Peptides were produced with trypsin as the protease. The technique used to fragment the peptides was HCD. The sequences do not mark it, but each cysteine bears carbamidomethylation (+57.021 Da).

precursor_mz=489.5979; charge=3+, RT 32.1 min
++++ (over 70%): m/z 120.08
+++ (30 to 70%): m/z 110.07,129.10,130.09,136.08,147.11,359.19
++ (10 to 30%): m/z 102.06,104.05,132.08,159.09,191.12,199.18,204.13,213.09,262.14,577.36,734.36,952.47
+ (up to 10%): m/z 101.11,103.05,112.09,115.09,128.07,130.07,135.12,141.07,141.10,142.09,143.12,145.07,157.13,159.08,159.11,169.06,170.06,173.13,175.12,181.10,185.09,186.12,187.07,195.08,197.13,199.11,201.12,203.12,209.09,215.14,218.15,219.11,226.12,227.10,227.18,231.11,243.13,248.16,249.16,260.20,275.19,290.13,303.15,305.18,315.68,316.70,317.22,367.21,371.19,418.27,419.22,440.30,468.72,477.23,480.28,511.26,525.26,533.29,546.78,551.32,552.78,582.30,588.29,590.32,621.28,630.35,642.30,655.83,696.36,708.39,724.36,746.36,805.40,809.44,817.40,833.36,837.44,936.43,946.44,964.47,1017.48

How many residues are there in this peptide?
It contains 13 residues.

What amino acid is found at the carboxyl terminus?
It is lysine (K).

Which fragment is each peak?
147.11: y1+ +K | 218.15: y2+ +A | 305.18: y3+ +S | 418.27: y4+ +L | 533.29: y5+ +D | 630.35: y6+ +P | 315.68: y6++ | 440.30: b4+ | 577.36: b5+ +H | 708.39: b6+ +M | 837.44: b7+ +E | 419.22: b7++ | 525.26: b9++ +PD | 129.10: y1-H2O+ | 130.09: y1-NH3+ | 201.12: y2-NH3+ | 371.19: y7-H2O++ | 143.12: a2+ | 809.44: a7+ | 101.11: imm. K | 102.06: imm. E | 104.05: imm. M | 110.07: imm. H | 112.09: imm. R-NH3

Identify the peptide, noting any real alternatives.
LGLRHMEPDLSAK
Conf.: 0.99

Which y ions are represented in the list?
y1, y2, y3, y4, y5 and y6.

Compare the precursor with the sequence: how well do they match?
With a calculated m/z of 489.5977, the error comes to +0.5 ppm.